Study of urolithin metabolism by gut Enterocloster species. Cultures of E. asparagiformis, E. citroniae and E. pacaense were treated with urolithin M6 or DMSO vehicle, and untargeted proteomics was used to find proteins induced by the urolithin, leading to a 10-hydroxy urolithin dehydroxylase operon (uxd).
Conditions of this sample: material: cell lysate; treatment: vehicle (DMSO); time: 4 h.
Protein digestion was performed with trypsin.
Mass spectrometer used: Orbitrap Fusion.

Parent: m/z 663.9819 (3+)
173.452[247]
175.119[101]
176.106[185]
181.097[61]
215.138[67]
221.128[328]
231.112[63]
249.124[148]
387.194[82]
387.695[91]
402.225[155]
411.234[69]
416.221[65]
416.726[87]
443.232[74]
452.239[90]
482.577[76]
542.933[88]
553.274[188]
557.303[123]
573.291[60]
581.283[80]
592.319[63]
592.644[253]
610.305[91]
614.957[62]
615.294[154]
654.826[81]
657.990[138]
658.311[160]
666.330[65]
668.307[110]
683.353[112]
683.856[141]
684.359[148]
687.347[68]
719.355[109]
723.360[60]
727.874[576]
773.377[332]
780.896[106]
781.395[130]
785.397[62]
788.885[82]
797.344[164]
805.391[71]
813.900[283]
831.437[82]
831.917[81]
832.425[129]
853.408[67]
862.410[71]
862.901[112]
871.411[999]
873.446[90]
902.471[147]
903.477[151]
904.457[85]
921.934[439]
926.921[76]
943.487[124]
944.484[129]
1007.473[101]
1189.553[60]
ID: FTDGDYRKPIEDTYNR 99%
Mods: none; Monoisotopic mass: 1988.9228 Da; Precursor error: +0.5 ppm; Matched intensity: 47%; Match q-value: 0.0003; Organism: [Clostridium] asparagiforme; Precursor neutral mass: 1988.924 Da
Interpreted peaks:
175.119	y1
221.128	a2
231.112	b2-H2O
249.124	b2
542.933	y13+++
553.274	y4
614.957	y15+++
658.311	prec-NH3+++
668.307	y5
719.355	y11-NH3++
727.874	y11++
785.397	y12++
797.344	y6
805.391	y13-NH3++
813.900	y13++
862.410	y14-H2O++
862.901	y14-NH3++
871.411	y14++
921.934	y15++
1007.473	y8